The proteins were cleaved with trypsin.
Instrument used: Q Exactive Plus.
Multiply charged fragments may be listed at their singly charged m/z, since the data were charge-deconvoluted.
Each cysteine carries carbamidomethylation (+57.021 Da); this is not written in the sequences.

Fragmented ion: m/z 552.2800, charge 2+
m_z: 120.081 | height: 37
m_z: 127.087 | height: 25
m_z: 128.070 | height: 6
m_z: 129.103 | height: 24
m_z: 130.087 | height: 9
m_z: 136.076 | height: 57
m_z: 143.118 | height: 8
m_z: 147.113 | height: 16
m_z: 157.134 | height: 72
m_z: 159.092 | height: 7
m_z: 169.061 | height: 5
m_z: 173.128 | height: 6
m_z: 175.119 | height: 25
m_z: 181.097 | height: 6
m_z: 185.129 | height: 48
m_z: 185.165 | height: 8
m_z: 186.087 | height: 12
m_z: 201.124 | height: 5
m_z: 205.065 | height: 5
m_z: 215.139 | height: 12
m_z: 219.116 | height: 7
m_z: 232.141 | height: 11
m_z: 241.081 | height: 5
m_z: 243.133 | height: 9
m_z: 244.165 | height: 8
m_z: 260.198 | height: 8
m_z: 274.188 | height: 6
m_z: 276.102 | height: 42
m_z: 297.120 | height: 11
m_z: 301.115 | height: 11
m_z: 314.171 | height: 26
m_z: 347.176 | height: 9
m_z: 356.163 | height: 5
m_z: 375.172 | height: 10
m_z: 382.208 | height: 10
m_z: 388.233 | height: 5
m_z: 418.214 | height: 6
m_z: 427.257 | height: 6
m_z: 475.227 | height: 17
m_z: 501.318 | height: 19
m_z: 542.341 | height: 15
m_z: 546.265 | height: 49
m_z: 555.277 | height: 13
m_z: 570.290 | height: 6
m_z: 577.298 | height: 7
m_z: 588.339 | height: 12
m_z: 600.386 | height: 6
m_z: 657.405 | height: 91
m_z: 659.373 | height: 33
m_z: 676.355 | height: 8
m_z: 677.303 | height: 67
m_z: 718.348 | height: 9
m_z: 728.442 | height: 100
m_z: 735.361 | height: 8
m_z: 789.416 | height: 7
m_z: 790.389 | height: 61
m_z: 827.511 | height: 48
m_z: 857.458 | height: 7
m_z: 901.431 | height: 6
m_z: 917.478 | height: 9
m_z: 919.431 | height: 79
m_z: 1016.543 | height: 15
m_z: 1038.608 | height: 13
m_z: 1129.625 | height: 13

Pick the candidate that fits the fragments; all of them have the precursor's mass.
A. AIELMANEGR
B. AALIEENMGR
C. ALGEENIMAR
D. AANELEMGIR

A
Matched fragment ions of the b and y series: 10 for A, 2 for B, 3 for C and 1 for D.

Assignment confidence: 99%
Assigned peaks:
y1	175.119
y2	232.141
y4	475.227
y5	546.265
y6	677.303
y7	790.389
y8	919.431
b2	185.129
b3	314.171
b4	427.257
a2	157.134
NEG internal	301.115